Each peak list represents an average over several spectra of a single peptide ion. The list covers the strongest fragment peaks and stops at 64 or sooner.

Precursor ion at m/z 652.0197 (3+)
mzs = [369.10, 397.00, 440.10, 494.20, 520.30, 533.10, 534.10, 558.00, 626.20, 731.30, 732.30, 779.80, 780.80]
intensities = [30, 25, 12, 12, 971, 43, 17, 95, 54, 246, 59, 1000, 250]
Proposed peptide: E[Glu->pyro-Glu]GDLPPLWWHIVTRPR
Conf.: 0.90
Share of listed intensity explained: 88%
Order not fixed by the main ion series: E1-D3, P6-L7, W9-R16
Labelled peaks: y(8)^2 at 533.10 | y(9)^2 at 626.20 | y(11)^2 at 731.30 | y(12)^2 at 779.80 | y(12)^3 at 520.30 | y(13)^3 at 558.00 | b(4) at 397.00 | b(5) at 494.20 | a(4) at 369.10

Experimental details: The sample was prepared from Rattus norvegicus. Fragmentation = CID. Low-resolution MS/MS; allow 0.5 m/z on fragment masses.